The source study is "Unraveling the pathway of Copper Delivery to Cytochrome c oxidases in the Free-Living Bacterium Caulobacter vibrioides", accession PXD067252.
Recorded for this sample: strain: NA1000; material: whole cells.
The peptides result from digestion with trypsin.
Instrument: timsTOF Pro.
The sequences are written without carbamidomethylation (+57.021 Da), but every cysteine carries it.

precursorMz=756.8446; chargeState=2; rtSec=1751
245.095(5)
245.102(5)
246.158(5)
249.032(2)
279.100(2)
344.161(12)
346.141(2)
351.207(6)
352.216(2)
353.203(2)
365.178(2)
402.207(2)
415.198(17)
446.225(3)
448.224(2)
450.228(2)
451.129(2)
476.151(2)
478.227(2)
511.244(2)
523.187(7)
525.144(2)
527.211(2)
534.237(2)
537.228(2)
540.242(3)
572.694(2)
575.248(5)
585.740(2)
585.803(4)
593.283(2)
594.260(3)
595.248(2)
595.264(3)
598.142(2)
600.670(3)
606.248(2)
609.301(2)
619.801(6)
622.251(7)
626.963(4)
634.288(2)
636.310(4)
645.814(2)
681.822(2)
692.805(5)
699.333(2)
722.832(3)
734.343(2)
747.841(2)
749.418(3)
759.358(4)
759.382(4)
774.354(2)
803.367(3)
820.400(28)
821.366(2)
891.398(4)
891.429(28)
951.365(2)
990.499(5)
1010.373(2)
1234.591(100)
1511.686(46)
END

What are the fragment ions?
246.158 is y2 +AR, 609.301 is y5 +YAE, 820.400 is y7 +PN, 891.429 is y8 +A, 446.225 is y8²⁺, 990.499 is y9 +V, 1234.591 is y11 +PM[Oxidation], 699.333 is y12²⁺ +Y, 279.100 is b2 +DY, 523.187 is b4 +PM[Oxidation], 622.251 is b5 +V, 803.367 is y7-NH3, 594.260 is a5, 747.841 is precursor-H2O²⁺, 245.095 is PM[Oxidation] internal, 575.248 is PNYAE internal

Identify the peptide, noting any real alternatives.
DYPM[Oxidation]VAPNYAEAR
Estimated confidence: 0.99
Alternative assignments: none

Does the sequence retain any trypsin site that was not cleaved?
No missed cleavages.

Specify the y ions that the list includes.
y2, y5, y7, y8, y9, y11 and y12.

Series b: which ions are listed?
b2, b4 and b5.

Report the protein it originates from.
ROS/MUCR transcriptional regulator MucR2 (mucR2, A0A0H3C684), residues 106 to 118.